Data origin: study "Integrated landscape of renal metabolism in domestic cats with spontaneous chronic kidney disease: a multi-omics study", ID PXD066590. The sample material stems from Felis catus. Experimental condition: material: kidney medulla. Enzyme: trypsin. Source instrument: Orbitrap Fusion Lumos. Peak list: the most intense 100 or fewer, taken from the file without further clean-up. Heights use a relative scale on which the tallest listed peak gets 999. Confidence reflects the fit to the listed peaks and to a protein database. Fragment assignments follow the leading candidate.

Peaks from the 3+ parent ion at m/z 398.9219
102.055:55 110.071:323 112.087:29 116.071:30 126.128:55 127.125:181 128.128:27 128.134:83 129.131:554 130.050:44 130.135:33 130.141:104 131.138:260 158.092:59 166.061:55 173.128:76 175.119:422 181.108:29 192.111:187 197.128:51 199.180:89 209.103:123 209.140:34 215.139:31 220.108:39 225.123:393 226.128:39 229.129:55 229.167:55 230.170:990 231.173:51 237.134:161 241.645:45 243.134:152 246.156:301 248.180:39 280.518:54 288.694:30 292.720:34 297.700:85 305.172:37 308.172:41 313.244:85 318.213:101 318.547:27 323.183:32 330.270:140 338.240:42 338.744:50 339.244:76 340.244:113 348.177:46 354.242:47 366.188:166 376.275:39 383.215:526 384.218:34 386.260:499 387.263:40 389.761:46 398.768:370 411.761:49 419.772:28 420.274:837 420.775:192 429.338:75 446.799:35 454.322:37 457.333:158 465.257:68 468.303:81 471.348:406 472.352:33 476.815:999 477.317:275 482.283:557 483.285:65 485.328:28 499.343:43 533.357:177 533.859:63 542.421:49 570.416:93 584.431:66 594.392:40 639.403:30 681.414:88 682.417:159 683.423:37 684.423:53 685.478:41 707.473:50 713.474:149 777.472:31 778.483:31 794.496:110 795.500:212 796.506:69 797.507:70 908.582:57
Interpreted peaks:
  175.119 y1 +R
  246.156 y2 +A
  383.215 y3 +H
  192.111 y3^2
  482.283 y4 +V
  241.645 y4^2
  420.274 y5^2 +K(+229.16)
  280.518 y5^3
  476.815 y6^2 +L
  318.213 y6^3
  533.357 y7^2 +I
  243.134 b2 +(+42.01)-SI
  713.474 b4 +LK(+229.16)
  158.092 y1-NH3
  229.129 y2-NH3
  366.188 y3-NH3
  465.257 y4-NH3
  411.761 y5-NH3^2
  468.303 y6-NH3^2
  225.123 b2-H2O
  102.055 a1
  215.139 a2
  685.478 a4
  181.108 internal-HA-CO
  209.103 internal-HA
  209.140 internal-VH-CO
  237.134 internal-VH
  308.172 internal-VHA
  429.338 internal-K(+229.16)V-CO
  457.333 internal-K(+229.16)V
  471.348 internal-LK(+229.16)
  570.416 internal-LK(+229.16)V
  584.431 internal-ILK(+229.16)
  594.392 internal-K(+229.16)VH
  707.473 internal-LK(+229.16)VH
  110.071 H immonium
  112.087 R-NH3 immonium
  230.170 cleaved tag
  126.128 tag reporter
  127.125 tag reporter
  128.128 tag reporter
  128.134 tag reporter
  129.131 tag reporter
  130.135 tag reporter
  130.141 tag reporter
  131.138 tag reporter
  226.128 b2-H2O+i
  231.173 cleaved tag+i
  318.547 y6^3+i
  384.218 y3+i
  420.775 y5^2+i
  472.352 internal-LK(+229.16)+i
  477.317 y6^2+i
  483.285 y4+i
  533.859 y7^2+i
Assignment: (+42.01)-SILK(+229.16)VHAR
ID confidence: 0.99
Formula: C51[13C]4H96N15[15N]O13
Calculated mass: 1193.7447 Da
Precursor mass error: -0.7 ppm
Intensity explained: 75%
Protein match: phosphopyruvate hydratase (ENO1, A0ABI8AHC4)
Location: 2-9
Residues whose order the peaks leave open: none